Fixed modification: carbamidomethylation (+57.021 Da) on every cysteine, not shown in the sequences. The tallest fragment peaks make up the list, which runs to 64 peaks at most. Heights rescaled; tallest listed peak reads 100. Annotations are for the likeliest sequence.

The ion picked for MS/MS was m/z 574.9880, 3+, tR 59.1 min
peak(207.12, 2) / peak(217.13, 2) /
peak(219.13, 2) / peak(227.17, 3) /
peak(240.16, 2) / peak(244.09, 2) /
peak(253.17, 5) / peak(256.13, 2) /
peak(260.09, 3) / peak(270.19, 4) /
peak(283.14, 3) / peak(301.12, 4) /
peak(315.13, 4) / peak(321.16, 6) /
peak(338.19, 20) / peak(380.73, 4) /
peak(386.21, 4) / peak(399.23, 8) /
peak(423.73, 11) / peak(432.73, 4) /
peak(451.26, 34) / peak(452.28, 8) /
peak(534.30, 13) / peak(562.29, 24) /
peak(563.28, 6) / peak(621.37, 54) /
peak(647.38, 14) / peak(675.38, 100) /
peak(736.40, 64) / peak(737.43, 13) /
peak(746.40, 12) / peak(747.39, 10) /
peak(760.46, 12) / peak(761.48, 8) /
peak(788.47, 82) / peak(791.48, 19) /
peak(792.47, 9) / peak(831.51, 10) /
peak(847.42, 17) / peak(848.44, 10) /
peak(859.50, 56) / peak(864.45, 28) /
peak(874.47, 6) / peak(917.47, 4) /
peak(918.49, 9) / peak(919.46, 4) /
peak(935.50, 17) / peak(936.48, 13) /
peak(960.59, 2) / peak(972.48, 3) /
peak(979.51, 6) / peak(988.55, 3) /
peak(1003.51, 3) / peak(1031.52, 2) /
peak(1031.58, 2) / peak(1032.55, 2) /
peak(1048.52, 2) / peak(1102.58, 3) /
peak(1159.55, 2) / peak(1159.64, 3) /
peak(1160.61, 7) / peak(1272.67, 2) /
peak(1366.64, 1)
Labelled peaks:
675.38 → b5
788.47 → b6
736.40 → y6
859.50 → b7
621.37 → y5
451.26 → y3
864.45 → y7
562.29 → b4
338.19 → y2
847.42 → y7-NH3
935.50 → y8
647.38 → a5
534.30 → a4
423.73 → y7-H2O 2+
831.51 → a7
399.23 → b3
321.16 → y2-NH3
253.17 → b2-NH3
301.12 → internal QDG
432.73 → y7 2+
917.47 → y8-H2O
1102.58 → b9
227.17 → internal IL
244.09 → internal QD
Proposed peptides:
- LREYILAQDGIIYR, secure, 99%
Share of listed intensity explained: 73%
Bonds covered: 9 of 13
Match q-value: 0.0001

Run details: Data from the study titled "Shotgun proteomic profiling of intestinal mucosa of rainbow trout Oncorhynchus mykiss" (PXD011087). The sample was sourced from Oncorhynchus mykiss. Experimental condition: material: posterior intestinal mucosa; treatment: mock exposure (sterile tryptic soya broth); time: 3 days post exposure; extract: FASP tryptic digest. Proteins were proteolysed with trypsin. Mass spectrometer: TripleTOF 5600.